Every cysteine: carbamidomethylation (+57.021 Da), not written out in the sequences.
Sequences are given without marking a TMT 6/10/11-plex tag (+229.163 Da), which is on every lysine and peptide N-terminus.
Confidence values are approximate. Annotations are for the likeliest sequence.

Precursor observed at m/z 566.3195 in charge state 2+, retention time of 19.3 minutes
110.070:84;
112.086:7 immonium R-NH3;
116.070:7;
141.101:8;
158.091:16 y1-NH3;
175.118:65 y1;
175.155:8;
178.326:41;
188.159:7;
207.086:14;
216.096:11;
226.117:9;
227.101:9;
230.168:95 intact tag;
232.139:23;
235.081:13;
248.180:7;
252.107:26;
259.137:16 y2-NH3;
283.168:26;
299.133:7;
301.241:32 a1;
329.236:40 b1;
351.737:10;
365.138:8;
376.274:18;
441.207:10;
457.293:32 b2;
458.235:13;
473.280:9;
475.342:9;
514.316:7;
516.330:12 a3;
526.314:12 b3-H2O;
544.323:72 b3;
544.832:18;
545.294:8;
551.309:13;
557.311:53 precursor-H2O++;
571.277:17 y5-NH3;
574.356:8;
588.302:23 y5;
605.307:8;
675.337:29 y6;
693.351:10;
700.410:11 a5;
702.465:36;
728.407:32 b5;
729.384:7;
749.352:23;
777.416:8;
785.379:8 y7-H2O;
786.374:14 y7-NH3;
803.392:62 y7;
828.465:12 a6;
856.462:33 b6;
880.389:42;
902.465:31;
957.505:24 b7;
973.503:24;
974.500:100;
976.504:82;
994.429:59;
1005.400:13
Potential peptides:
1) VQSPSQTR, very high, 99%
Cleavages seen: 6 of 7; Source protein: Nucleosome-remodeling factor subunit BPTF (BPTF, Q12830); Taxon: Homo sapiens; Measured neutral mass: 1130.624 Da; Order taken from the database: P4-S5

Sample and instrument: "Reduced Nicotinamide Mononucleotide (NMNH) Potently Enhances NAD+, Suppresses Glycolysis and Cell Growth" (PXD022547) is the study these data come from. Sample origin: Homo sapiens. Experimental condition: material: cultured cells. The sample was digested using trypsin. Instrument: Orbitrap Fusion Lumos, HCD.